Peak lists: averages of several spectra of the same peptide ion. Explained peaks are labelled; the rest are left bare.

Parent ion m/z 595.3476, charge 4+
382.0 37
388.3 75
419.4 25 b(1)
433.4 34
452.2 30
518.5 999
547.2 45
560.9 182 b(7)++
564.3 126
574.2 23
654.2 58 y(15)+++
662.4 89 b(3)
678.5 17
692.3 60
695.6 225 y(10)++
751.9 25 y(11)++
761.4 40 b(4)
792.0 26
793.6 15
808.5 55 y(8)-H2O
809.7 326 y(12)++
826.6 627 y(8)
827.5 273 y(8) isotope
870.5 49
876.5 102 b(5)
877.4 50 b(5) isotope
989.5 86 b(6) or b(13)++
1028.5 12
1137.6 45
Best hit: [iTRAQ8plex]-NDQVDLMK[iTRAQ8plex]PGATVILR, probability 0.90
Modifications: an iTRAQ 8-plex tag on the N-terminus and an iTRAQ 8-plex tag on K8; Elemental formula: C90[13C]14H180N28[15N]2O30S; Cleavages seen: 7 of 15; From protein: Uncharacterized protein At4g28440 (At4g28440, O49453); Residues: 87-102; Residues the ladder does not order: D2-Q3, P9-R16

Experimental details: The analysed material came from Arabidopsis thaliana. Fragmentation was carried out by CID. Fragment masses are of low resolution, good to about 0.5 m/z.